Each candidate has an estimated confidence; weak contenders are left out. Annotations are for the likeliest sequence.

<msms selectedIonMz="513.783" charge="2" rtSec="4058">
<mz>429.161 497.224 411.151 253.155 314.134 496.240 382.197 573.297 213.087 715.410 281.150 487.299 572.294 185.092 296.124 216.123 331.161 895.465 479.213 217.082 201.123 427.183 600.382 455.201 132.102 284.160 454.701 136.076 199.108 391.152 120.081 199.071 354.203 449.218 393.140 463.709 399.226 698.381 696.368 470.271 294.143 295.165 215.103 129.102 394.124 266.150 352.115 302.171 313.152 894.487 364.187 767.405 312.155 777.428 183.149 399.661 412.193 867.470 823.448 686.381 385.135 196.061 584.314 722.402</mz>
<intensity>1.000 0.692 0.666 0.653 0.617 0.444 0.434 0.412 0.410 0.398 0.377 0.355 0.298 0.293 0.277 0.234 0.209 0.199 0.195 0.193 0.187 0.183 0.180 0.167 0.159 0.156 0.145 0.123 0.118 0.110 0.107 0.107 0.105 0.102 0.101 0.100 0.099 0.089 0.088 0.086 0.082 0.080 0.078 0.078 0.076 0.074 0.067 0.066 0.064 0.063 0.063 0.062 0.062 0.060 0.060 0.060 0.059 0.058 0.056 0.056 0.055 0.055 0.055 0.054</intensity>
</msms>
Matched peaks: 132.102 y1, 487.299 y4, 600.382 y5, 715.410 y6, 213.087 b2, 312.155 b3, 427.183 b4, 696.368 b6, 767.405 b7, 895.465 b8, 470.271 y4-NH3, 698.381 y6-NH3, 399.226 y7-NH3^2, 196.061 b2-NH3, 294.143 b3-H2O, 185.092 a2, 284.160 a3, 867.470 a8
Peptide matches:
- (pyro)-QTVDIRAQL [confident]
Modified residues: cyclisation to pyroglutamate on the N-terminus
Chemical formula: C44H75N13O15
Matched intensity: 24%
Source protein: ATP-dependent RNA helicase DHX58 (DHX58, Q96C10)
Organism: Homo sapiens
Observed mass: 1025.551 Da

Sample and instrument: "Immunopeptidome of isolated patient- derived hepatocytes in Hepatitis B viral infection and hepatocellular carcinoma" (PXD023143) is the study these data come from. The sample originates from Homo sapiens. Experimental condition: extract: HLA-I bound peptides (immunoprecipitation). Undigested sample; no protease applied. Instrument used: Orbitrap Fusion Lumos. Fragmentation used: HCD.